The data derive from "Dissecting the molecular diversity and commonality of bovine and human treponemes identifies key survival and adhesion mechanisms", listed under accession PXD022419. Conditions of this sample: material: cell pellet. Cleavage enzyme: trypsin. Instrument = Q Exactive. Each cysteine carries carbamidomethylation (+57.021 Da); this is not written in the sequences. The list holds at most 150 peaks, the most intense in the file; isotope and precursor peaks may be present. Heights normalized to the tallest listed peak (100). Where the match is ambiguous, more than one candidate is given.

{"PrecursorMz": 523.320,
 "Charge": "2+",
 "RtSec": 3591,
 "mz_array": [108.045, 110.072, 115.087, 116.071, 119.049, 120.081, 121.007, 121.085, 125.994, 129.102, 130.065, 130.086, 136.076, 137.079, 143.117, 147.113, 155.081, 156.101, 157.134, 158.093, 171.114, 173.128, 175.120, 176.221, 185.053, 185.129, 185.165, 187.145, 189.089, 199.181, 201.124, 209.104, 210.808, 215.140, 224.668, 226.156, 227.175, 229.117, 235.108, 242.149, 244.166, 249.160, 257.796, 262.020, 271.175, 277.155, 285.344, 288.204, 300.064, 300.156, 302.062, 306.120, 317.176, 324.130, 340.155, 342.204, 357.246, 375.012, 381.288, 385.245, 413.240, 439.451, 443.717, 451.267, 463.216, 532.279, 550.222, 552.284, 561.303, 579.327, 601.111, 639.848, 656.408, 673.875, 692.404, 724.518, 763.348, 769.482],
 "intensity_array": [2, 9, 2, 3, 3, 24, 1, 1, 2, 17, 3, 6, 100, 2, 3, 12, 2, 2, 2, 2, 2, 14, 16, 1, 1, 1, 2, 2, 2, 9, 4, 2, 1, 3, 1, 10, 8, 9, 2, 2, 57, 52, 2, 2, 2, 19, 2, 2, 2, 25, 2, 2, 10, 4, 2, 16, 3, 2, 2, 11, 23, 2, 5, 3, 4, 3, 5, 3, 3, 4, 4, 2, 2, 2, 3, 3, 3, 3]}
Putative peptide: IYILDAIPK [good, 95%]
Molecular formula: C51H84N10O13 | Cleavages seen: 4 of 8 | Protein: AMP-dependent synthetase/ligase domain-containing protein (HMPREF9195_00713, A0AA87NSS9) | Neutral mass: 1044.625 Da
Peaks accounted for: {"129.10": "y1-H2O", "130.09": "y1-NH3", "136.08": "imm Y", "137.08": "imm Y isotope", "147.11": "y1", "157.13": "int(AI-CO)", "185.13": "int(AI)", "199.18": "int(IL-CO)", "201.12": "int(LD-CO)", "226.16": "y2-H2O", "227.18": "int(IL)", "229.12": "int(LD)", "244.17": "y2", "249.16": "a2", "277.16": "b2", "300.16": "int(LDA)", "342.20": "int(ILD)", "357.25": "y3", "385.25": "y7 2+", "413.24": "int(ILDA)", "769.48": "y7"}